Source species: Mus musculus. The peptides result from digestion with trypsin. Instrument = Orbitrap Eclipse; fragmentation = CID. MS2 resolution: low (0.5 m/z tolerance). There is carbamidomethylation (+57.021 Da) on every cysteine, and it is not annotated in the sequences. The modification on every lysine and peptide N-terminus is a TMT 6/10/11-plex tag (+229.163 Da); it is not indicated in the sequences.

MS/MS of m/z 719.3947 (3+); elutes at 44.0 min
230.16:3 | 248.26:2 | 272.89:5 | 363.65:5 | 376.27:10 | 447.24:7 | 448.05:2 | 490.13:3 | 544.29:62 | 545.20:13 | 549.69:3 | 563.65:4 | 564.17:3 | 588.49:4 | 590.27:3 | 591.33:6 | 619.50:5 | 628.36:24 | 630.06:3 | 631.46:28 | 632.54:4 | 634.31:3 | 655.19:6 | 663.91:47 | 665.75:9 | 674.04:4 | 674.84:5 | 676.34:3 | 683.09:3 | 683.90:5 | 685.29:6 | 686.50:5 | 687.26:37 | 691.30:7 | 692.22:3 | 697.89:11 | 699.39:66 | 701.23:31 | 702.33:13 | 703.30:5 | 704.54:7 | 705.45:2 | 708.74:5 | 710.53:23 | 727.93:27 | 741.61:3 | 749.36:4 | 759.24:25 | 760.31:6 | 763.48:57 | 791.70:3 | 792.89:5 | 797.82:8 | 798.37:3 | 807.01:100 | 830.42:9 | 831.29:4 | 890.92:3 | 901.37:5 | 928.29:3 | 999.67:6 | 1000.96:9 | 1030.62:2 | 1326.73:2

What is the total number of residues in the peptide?
The peptide is 18 residues long.

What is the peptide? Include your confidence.
1. APRGDVTAEEAAGASPAK: 99%

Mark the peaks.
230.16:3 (unknown) | 248.26:2 (unknown) | 272.89:5 (unknown) | 363.65:5 (b5²⁺) | 376.27:10 (y1) | 447.24:7 (y2) | 448.05:2 (y2 isotope) | 490.13:3 (unknown) | 544.29:62 (y3) | 545.20:13 (y3 isotope) | 549.69:3 (unknown) | 563.65:4 (b9²⁺) | 564.17:3 (unknown) | 588.49:4 (unknown) | 590.27:3 (unknown) | 591.33:6 (unknown) | 619.50:5 (unknown) | 628.36:24 (b10²⁺) | 630.06:3 (unknown) | 631.46:28 (y4) | 632.54:4 (y4 isotope) | 634.31:3 (unknown) | 655.19:6 (unknown) | 663.91:47 (b11²⁺) | 665.75:9 (unknown) | 674.04:4 (unknown) | 674.84:5 (unknown) | 676.34:3 (unknown) | 683.09:3 (unknown) | 683.90:5 (unknown) | 685.29:6 (unknown) | 686.50:5 (unknown) | 687.26:37 (unknown) | 691.30:7 (unknown) | 692.22:3 (unknown) | 697.89:11 (unknown) | 699.39:66 (b12²⁺) | 701.23:31 (unknown) | 702.33:13 (y5) | 703.30:5 (y5 isotope) | 704.54:7 (unknown) | 705.45:2 (unknown) | 708.74:5 (unknown) | 710.53:23 (unknown) | 727.93:27 (b13²⁺) | 741.61:3 (unknown) | 749.36:4 (unknown) | 759.24:25 (y6) | 760.31:6 (y6 isotope) | 763.48:57 (b14²⁺) | 791.70:3 (unknown) | 792.89:5 (y15-H2O²⁺) | 797.82:8 (unknown) | 798.37:3 (unknown) | 807.01:100 (b15²⁺) | 830.42:9 (y7) | 831.29:4 (y7 isotope) | 890.92:3 (b17²⁺) | 901.37:5 (y8) | 928.29:3 (unknown) | 999.67:6 (unknown) | 1000.96:9 (unknown) | 1030.62:2 (y9) | 1326.73:2 (b11)

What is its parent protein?
MARCKS-related protein (Marcksl1, P28667), residues 8 to 25.

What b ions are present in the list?
b5, b9, b10, b11, b12, b13, b14, b15 and b17.

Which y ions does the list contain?
y1, y2, y3, y4, y5, y6, y7, y8 and y9.